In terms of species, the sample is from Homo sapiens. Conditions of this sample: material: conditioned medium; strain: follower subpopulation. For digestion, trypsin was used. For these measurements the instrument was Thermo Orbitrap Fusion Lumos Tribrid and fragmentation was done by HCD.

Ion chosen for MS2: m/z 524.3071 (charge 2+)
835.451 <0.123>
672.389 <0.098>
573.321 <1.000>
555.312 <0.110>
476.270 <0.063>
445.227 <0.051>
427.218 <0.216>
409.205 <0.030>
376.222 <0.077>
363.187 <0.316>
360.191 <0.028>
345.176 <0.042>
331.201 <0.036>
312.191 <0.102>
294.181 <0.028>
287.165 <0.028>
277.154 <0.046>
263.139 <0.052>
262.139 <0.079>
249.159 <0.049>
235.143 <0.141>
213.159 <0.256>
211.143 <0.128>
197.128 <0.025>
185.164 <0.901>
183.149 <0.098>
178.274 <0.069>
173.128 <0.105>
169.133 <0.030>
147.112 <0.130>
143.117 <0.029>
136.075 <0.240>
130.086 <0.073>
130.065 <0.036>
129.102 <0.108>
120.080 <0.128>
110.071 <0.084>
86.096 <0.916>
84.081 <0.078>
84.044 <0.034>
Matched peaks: 84.081 = K-NH3 immonium | 86.096 = L/I immonium | 129.102 = y1-H2O+ | 130.086 = y1-NH3+ | 136.075 = Y immonium | 147.112 = y1+ | 169.133 = int. VP-CO | 183.149 = int. PL-CO | 185.164 = a2+ | 197.128 = int. VP | 211.143 = int. PL | 213.159 = b2+ | 235.143 = int. YV-CO | 249.159 = int. IY-CO | 262.139 = y2+ | 263.139 = int. YV | 277.154 = int. IY | 287.165 = y5++ | 294.181 = int. PLT-H2O | 312.191 = int. PLT | 345.176 = y3-H2O+ | 360.191 = int. YVP | 363.187 = y3+ | 376.222 = b3+ | 427.218 = int. PLTD | 476.270 = y4+ | 555.312 = y5-H2O+ | 573.321 = y5+ | 672.389 = y6+ | 835.451 = y7+
First choice: VIYVPLTDK 99%
Mods: none
Elemental formula: C50H82N10O14
Matched intensity: 90%
Bond coverage: 7 of 8
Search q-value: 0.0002
From protein: Protein-L-isoaspartate(D-aspartate) O-methyltransferase (PCMT1, P22061)
Residues: 211-219
Precursor neutral mass: 1046.600 Da